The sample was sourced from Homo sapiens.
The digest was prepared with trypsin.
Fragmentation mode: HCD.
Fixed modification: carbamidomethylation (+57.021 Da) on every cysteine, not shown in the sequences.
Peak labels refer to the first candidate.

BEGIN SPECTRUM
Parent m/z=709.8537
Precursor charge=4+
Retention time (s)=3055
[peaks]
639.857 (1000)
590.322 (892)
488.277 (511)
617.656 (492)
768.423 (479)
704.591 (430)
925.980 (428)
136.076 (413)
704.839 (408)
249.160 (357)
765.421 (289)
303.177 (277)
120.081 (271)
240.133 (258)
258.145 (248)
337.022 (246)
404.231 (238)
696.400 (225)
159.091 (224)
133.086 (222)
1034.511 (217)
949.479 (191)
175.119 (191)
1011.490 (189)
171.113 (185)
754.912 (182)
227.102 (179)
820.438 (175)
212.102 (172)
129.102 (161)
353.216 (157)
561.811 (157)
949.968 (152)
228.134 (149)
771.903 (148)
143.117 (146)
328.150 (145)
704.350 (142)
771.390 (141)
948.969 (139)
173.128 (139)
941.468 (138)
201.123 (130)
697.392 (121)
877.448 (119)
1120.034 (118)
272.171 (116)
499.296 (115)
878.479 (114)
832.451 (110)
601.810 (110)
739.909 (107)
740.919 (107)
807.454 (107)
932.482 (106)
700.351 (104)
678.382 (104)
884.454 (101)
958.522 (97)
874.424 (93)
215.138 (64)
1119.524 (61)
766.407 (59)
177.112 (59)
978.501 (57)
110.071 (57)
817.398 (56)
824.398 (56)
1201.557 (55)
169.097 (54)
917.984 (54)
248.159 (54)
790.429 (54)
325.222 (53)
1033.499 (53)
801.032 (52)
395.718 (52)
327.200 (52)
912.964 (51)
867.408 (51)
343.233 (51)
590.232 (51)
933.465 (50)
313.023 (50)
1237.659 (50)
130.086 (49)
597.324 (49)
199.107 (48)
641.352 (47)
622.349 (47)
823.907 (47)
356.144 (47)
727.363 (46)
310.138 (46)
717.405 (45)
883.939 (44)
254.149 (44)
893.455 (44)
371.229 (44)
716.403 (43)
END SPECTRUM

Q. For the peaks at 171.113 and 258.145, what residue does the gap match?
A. Between the peaks lies a gap of 87.032, matching serine (S), for which the residue mass is 87.032.

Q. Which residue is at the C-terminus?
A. Arginine, i.e. R.

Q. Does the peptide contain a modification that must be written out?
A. Yes, the peptide is modified: deamidation on Q12.

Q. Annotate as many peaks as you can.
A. 120.08 -> imm. F | 143.12 -> a2 | 159.09 -> imm. W | 169.10 -> internal-PA | 171.11 -> b2 | 173.13 -> internal-SL-CO | 175.12 -> y1 | 199.11 -> internal-PE-CO | 201.12 -> internal-SL | 212.10 -> internal-PN | 227.10 -> internal-PE | 240.13 -> b3-H2O | 258.15 -> b3 | 272.17 -> y2 | 310.14 -> internal-PET-H2O | 328.15 -> internal-PET | 343.23 -> a4 | 353.22 -> b4-H2O | 371.23 -> b4 | 395.72 -> y7-NH3^2 | 404.23 -> y7^2 | 488.28 -> y9^2 | 561.81 -> y10^2 | 590.32 -> y11^2 | 597.32 -> b6 | 639.86 -> y12^2 | 696.40 -> y13^2 | 739.91 -> y14^2 | 768.42 -> y15^2 | 790.43 -> y7-NH3 | 807.45 -> y7 | 912.96 -> y17^2 | 941.47 -> y18^2 | 958.52 -> y9-NH3 | 1034.51 -> y19^2

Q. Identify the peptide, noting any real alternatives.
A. VASLPETAWGCQ(+0.98)GSIVGFPAPAPNRPR
Confidence: strong, 90%

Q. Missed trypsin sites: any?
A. No missed sites.